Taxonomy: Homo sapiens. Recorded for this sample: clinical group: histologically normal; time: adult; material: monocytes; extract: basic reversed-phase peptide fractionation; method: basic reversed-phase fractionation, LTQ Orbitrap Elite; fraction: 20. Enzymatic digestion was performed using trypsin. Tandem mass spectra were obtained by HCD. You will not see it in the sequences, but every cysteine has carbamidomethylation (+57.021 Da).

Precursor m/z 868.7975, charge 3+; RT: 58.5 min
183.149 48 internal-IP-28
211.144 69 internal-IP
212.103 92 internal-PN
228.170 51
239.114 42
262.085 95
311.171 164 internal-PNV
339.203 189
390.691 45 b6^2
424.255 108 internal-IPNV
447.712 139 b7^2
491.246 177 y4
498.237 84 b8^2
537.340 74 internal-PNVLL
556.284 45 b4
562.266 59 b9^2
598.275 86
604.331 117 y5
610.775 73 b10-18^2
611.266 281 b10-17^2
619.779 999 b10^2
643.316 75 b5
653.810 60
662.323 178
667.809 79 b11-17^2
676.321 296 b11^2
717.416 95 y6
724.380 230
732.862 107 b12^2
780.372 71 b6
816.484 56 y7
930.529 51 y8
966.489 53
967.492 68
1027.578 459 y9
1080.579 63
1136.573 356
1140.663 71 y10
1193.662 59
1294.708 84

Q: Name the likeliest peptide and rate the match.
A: [Carbamyl]-RENISHNTQDILIPNVLLSQEK
Estimated probability: 99%

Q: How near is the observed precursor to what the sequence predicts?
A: The computed m/z is 868.7962; the error is therefore +1.5 ppm.

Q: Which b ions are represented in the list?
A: b4, b5, b6, b7, b8, b9, b10, b11 and b12.

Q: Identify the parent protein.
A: A-kinase anchor protein 13 (AKAP13, Q12802), residues 1105 to 1126.

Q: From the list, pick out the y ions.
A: y4, y5, y6, y7, y8, y9 and y10.